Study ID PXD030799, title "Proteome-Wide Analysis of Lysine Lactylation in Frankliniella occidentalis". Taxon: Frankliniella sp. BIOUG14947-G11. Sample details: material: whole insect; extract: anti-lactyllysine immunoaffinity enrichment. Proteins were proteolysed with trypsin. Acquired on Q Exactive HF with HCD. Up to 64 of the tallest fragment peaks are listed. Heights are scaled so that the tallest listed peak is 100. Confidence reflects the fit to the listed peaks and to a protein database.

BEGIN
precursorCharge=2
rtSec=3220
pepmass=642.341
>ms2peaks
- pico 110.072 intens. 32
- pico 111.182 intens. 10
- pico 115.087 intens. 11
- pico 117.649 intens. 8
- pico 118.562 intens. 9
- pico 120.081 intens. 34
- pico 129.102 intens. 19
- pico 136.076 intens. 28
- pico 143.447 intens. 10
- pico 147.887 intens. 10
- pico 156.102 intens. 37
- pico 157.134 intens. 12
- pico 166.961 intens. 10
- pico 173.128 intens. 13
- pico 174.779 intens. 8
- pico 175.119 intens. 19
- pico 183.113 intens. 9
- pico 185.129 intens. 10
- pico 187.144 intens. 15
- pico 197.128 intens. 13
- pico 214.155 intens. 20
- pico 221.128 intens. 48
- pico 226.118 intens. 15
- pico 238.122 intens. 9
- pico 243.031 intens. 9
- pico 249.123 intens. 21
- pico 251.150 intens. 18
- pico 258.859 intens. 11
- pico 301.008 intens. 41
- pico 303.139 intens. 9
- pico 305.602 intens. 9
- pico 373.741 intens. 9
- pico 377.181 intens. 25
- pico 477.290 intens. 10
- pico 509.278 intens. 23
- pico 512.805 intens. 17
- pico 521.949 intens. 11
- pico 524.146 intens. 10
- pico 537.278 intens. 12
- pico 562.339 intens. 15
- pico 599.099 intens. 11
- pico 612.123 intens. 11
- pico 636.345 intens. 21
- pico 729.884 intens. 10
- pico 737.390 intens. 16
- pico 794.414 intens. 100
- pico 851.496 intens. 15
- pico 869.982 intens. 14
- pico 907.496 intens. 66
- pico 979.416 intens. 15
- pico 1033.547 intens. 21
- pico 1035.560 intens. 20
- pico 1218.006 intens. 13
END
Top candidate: TFQIGTVSFGAR
Chance of being right: 99%
Close rivals: none close
Modified residues: none
Elemental formula: C58H90N16O17
Calculated mass: 1282.6670 Da
Explained intensity: 41%
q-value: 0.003
Protein match: Transmembrane protease serine 9 (LOC113208329, A0A9C6X8L8)
Peak identities: 120.08 imm(F), 175.12 y1, 221.13 a2, 249.12 b2, 377.18 b3, 509.28 y10-H2O 2+, 537.28 y5, 636.35 y6, 737.39 y7, 794.41 y8, 907.50 y9, 1035.56 y10